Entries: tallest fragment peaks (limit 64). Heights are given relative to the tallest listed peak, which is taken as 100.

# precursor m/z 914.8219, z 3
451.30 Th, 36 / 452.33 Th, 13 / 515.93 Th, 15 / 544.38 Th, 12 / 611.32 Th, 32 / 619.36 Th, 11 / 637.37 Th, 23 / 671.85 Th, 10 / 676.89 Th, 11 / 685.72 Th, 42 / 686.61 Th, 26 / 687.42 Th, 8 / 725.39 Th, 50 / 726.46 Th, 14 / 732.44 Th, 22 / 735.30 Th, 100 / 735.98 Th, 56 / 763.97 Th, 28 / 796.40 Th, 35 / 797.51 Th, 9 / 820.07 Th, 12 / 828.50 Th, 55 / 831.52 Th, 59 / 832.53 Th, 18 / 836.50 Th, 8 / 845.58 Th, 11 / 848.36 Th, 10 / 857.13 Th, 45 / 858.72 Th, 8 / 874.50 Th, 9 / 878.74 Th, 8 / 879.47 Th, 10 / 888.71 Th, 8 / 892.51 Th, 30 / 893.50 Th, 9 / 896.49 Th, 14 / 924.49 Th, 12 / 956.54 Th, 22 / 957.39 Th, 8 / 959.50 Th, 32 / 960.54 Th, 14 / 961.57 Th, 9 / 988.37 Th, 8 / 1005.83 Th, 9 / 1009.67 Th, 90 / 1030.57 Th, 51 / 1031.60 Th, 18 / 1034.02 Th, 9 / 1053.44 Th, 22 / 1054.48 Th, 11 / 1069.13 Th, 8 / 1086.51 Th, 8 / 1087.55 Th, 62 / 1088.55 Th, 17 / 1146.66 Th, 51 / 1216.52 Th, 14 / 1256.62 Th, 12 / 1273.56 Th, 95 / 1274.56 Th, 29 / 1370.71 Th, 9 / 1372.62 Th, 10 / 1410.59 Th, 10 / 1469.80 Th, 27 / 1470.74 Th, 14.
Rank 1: [+304.2071]-AGSVLVQAGPWVGYEQANC[+57.0215]K[+304.2071], probability 0.99
Formula: C110[13C]14H194N28[15N]4O35S
Calculated monoisotopic mass: 2741.4456 Da
Precursor error: -0.6 ppm
Explained intensity: 81%
Cleavages seen: 15 of 19
From protein: Beta-crystallin B2 (CRYBB2, P43320)
Protein positions: 49-68
Observed mass: 2741.444 Da
Peak annotations:
m/z 735.30: b12(2+)
m/z 1273.56: y8
m/z 1009.67: b17(2+)
m/z 1087.55: b9
m/z 831.52: b6
m/z 828.50: y11(2+)
m/z 1146.66: b19(2+)
m/z 1030.57: b8
m/z 725.39: y3
m/z 857.13: y12(2+)
m/z 685.72: b11(2+)
m/z 451.30: y1
m/z 796.40: y4
m/z 959.50: b7
m/z 611.32: y2
m/z 892.51: y13(2+)
m/z 1274.56: y8 iso1
m/z 763.97: b13(2+)
m/z 1469.80: b12
m/z 637.37: y8(2+)
m/z 956.54: y14(2+)
m/z 1053.44: y6
m/z 732.44: b5
m/z 1031.60: b8 iso1
m/z 832.53: b6 iso1
m/z 1088.55: b9 iso1
m/z 726.46: y3 iso1
m/z 1470.74: b12 iso1
m/z 1216.52: y7
m/z 960.54: b7 iso1
m/z 452.33: y1 iso1
m/z 924.49: y5
m/z 1054.48: y6 iso1
m/z 619.36: b4
m/z 845.58: b14(2+)
m/z 676.89: b11-H2O(2+)
m/z 1372.62: y9
m/z 1370.71: b11
m/z 1005.83: y15(2+)
m/z 797.51: y4 iso1
m/z 836.50: b14-H2O(2+)

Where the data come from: The origin of the sample is Homo sapiens. The peptides result from digestion with trypsin. Fragment spectra were generated by CID and measured on Orbitrap Eclipse. Fragment masses are of low resolution, good to about 0.5 m/z.